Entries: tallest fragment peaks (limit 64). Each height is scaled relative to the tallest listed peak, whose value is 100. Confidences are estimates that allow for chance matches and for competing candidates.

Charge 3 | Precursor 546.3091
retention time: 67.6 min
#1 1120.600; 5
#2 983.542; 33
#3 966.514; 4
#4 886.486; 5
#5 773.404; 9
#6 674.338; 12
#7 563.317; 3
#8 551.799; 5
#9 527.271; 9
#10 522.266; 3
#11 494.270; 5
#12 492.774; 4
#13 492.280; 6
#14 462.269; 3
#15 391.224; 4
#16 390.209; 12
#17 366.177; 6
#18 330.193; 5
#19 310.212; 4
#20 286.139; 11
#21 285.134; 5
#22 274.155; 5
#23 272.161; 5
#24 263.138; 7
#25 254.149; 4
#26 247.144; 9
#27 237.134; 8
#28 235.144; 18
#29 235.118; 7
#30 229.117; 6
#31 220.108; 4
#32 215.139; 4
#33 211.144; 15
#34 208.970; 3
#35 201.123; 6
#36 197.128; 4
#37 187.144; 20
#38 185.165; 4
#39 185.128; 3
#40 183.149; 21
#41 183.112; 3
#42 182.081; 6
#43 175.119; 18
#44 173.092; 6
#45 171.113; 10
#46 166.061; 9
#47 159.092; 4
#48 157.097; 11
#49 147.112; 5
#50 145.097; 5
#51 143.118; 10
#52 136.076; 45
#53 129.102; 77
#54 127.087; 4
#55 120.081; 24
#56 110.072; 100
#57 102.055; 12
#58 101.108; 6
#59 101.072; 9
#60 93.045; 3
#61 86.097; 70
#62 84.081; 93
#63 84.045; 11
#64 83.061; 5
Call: RGKQPSPLVHQAYR, fairly confident
Modifications: none
Formula: C72H117N25O19
Calculated mass: 1635.8958 Da
Mass error: +5.9 ppm
Share of listed intensity explained: 50%
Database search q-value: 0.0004
From protein: Kinesin family member 13B (KIF13B, A0ABI7YW28)
Species: Felis catus
Precursor neutral mass: 1635.905 Da
Annotation:
#1 1120.600; 5 unassigned
#2 983.542; 33 y8
#3 966.514; 4 y8-NH3
#4 886.486; 5 y7
#5 773.404; 9 y6
#6 674.338; 12 y5
#7 563.317; 3 unassigned
#8 551.799; 5 unassigned
#9 527.271; 9 unassigned
#10 522.266; 3 unassigned
#11 494.270; 5 y13^3+
#12 492.774; 4 unassigned
#13 492.280; 6 y8^2+
#14 462.269; 3 unassigned
#15 391.224; 4 unassigned
#16 390.209; 12 unassigned
#17 366.177; 6 unassigned
#18 330.193; 5 unassigned
#19 310.212; 4 internal PLV
#20 286.139; 11 unassigned
#21 285.134; 5 unassigned
#22 274.155; 5 unassigned
#23 272.161; 5 unassigned
#24 263.138; 7 unassigned
#25 254.149; 4 unassigned
#26 247.144; 9 unassigned
#27 237.134; 8 unassigned
#28 235.144; 18 unassigned
#29 235.118; 7 unassigned
#30 229.117; 6 unassigned
#31 220.108; 4 unassigned
#32 215.139; 4 unassigned
#33 211.144; 15 unassigned
#34 208.970; 3 unassigned
#35 201.123; 6 unassigned
#36 197.128; 4 unassigned
#37 187.144; 20 unassigned
#38 185.165; 4 unassigned
#39 185.128; 3 unassigned
#40 183.149; 21 unassigned
#41 183.112; 3 unassigned
#42 182.081; 6 unassigned
#43 175.119; 18 y1
#44 173.092; 6 unassigned
#45 171.113; 10 unassigned
#46 166.061; 9 unassigned
#47 159.092; 4 unassigned
#48 157.097; 11 unassigned
#49 147.112; 5 unassigned
#50 145.097; 5 unassigned
#51 143.118; 10 unassigned
#52 136.076; 45 imm(Y)
#53 129.102; 77 unassigned
#54 127.087; 4 unassigned
#55 120.081; 24 unassigned
#56 110.072; 100 imm(H)
#57 102.055; 12 unassigned
#58 101.108; 6 imm(K)
#59 101.072; 9 imm(Q)
#60 93.045; 3 unassigned
#61 86.097; 70 imm(L/I)
#62 84.081; 93 imm(K-NH3)
#63 84.045; 11 imm(Q-NH3)
#64 83.061; 5 unassigned

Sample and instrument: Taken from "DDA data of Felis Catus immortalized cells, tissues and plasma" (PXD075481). Taxon: Felis catus. Sample conditions: material: brain tissue; health: healthy. Proteins were proteolysed with trypsin. The instrument in this experiment was Q Exactive HF; ions were fragmented by HCD.